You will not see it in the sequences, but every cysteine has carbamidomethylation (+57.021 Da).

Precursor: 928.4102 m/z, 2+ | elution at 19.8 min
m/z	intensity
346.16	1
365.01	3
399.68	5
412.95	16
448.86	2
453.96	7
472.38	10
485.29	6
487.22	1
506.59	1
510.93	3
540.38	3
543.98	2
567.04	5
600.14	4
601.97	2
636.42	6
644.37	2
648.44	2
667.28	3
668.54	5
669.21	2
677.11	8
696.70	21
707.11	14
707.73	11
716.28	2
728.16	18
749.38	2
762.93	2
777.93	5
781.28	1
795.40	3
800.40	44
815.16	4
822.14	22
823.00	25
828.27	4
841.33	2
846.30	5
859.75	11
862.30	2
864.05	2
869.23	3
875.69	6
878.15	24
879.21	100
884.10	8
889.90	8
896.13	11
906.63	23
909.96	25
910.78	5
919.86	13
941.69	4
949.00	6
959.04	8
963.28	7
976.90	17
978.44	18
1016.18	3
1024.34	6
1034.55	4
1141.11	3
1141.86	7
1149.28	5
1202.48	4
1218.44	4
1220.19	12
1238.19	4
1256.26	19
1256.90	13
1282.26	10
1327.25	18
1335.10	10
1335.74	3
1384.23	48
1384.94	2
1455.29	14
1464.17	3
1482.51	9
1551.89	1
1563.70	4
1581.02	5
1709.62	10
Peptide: EAEAAGADYVGDADM[Oxidation]VQK
ID confidence: 99%
Modified residues: oxidation on M15; Molecular formula: C76H118N20O32S; Mass error: +6.3 ppm; Explained intensity: 46%; Source protein: Large ribosomal subunit protein uL1 (rplA, A0A2T5IJB3); Protein positions: 86-103; Organism: Trichococcus patagoniensis; Measured neutral mass: 1854.806 Da
Fragment assignments: 453.96 is b5-H2O | 510.93 is b6-H2O | 600.14 is b7 | 707.11 is y6 | 728.16 is y14++ | 822.14 is y7 | 828.27 is y16++ | 878.15 is b9 | 879.21 is y8 | 978.44 is y9 | 1016.18 is b11-H2O | 1149.28 is b12 | 1202.48 is b13-H2O | 1220.19 is b13 | 1238.19 is y11-H2O | 1256.26 is y11 | 1327.25 is y12 | 1335.10 is b14 | 1384.23 is y13 | 1455.29 is y14 | 1482.51 is b15 | 1709.62 is b17 or y17-NH3

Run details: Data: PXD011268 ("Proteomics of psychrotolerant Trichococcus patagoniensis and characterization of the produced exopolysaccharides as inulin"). The sample is from Trichococcus patagoniensis. enzyme=trypsin. These are CID spectra acquired on LTQ Orbitrap. Low-resolution MS/MS; allow 0.5 m/z on fragment masses.